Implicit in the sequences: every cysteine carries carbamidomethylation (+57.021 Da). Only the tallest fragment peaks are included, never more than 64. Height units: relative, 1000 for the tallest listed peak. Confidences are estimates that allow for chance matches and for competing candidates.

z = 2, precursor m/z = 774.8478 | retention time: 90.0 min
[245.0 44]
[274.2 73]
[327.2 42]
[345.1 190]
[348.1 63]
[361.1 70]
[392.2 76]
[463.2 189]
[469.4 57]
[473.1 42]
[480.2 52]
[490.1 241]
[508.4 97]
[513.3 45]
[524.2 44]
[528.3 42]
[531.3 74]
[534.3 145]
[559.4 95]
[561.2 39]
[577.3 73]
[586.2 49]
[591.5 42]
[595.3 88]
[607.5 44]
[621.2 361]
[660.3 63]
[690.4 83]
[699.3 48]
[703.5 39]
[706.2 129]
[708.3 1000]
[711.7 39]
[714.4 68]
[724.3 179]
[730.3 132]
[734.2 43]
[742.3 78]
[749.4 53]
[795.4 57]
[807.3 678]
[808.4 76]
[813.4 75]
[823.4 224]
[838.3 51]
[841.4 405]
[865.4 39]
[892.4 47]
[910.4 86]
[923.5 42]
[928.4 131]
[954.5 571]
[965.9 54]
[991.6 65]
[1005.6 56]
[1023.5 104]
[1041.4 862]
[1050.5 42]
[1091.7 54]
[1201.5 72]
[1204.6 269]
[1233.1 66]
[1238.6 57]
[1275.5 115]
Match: TGDAYSFVSSADNSK
Certainty: secure
Chemical formula: C65H97N17O27
Intensity explained: 78%
Neutral mass: 1547.681 Da
Stretches of unproven order: T1-D3, N13-K15
Peak labels:
348.1	y3
463.2	y4
534.3	y5
621.2	y6
708.3	y7
807.3	y8
954.5	y9
1041.4	y10
1204.6	y11
1275.5	y12
274.2	b3
345.1	b4
508.4	b5
595.3	b6
742.3	b7
841.4	b8
928.4	b9
1201.5	b12
690.4	y7-H2O
1023.5	y10-H2O
327.2	b4-H2O
490.1	b5-H2O
577.3	b6-H2O
823.4	b8-H2O
910.4	b9-H2O
480.2	a5
714.4	a7
813.4	a8
724.3	b7-H2O or y14++
808.4	y8 iso1

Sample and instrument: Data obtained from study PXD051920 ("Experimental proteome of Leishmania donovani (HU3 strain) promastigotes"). Sample species: Leishmania donovani. Mid-log promastigotes lysed in SDS/urea buffer; S-Trap trypsin digestion or short-run SDS-PAGE in-gel digestion with trypsin or chymotrypsin; C18 desalting; nanoLC (180 min gradient, C18) on LTQ-Orbitrap Velos Pro, top-20 DDA with dynamic exclusion. Experimental condition: strain: HU3; material: promastigote cells; time: mid-logarithmic growth phase; medium: RPMI with 10% fetal bovine serum and hemin. The sample was digested using trypsin. Instrument of acquisition: LTQ Orbitrap Velos. Fragments were measured at unit resolution, so match them within 0.5 m/z.